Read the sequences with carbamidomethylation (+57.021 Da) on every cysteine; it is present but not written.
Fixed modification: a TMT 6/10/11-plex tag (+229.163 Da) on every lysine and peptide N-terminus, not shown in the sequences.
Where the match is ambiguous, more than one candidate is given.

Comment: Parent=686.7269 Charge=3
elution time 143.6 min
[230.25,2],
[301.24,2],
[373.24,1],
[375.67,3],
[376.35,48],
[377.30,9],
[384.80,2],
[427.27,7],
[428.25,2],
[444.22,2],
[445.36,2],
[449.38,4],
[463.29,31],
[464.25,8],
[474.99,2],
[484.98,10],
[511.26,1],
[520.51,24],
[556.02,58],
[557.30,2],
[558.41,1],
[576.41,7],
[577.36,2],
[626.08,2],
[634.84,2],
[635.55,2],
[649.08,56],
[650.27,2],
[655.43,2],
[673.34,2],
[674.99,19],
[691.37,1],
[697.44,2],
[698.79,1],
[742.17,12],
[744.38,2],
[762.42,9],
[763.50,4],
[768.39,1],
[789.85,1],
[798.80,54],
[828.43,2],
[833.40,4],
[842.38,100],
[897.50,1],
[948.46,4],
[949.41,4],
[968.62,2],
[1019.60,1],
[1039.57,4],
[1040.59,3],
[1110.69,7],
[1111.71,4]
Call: APLSVAEAAAWADLSK
Probability correct: 99%
Close rivals: none found
Mods: only the fixed ones | Molecular formula: C88[13C]8H154N20[15N]2O27 | Calculated mass: 2057.1563 Da | Mass error: +1.3 ppm | Share of listed intensity explained: 84% | Backbone bonds with an ion: 8 of 15 | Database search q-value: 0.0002 | From protein: S1/P1 Nuclease (PAPYR_6817, A0ABQ8UEG6) | Residues: 54-69 | Order not shown by the fragments: P2-A8, A12-D13
Matched peaks:
[230.25,2] = ?,
[301.24,2] = b1,
[373.24,1] = ?,
[375.67,3] = ?,
[376.35,48] = y1,
[377.30,9] = y1 M+1,
[384.80,2] = ?,
[427.27,7] = ?,
[428.25,2] = ?,
[444.22,2] = ?,
[445.36,2] = ?,
[449.38,4] = ?,
[463.29,31] = y2,
[464.25,8] = y2 M+1,
[474.99,2] = ?,
[484.98,10] = b8 2+,
[511.26,1] = ?,
[520.51,24] = b9 2+,
[556.02,58] = b10 2+,
[557.30,2] = ?,
[558.41,1] = ?,
[576.41,7] = y3,
[577.36,2] = y3 M+1,
[626.08,2] = ?,
[634.84,2] = ?,
[635.55,2] = ?,
[649.08,56] = b11 2+,
[650.27,2] = ?,
[655.43,2] = ?,
[673.34,2] = ?,
[674.99,19] = ?,
[691.37,1] = ?,
[697.44,2] = ?,
[698.79,1] = ?,
[742.17,12] = b13 2+,
[744.38,2] = ?,
[762.42,9] = y5,
[763.50,4] = y5 M+1,
[768.39,1] = ?,
[789.85,1] = ?,
[798.80,54] = b14 2+,
[828.43,2] = ?,
[833.40,4] = ?,
[842.38,100] = b15 2+,
[897.50,1] = ?,
[948.46,4] = y6,
[949.41,4] = ?,
[968.62,2] = ?,
[1019.60,1] = ?,
[1039.57,4] = b9,
[1040.59,3] = b9 M+1,
[1110.69,7] = b10,
[1111.71,4] = b10 M+1

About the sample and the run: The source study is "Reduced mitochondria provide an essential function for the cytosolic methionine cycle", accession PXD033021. Taxon: Paratrimastix pyriformis. The peptides result from digestion with trypsin. The spectra come from Orbitrap Fusion, and fragmentation was by CID. Fragment tolerance: 0.5 m/z.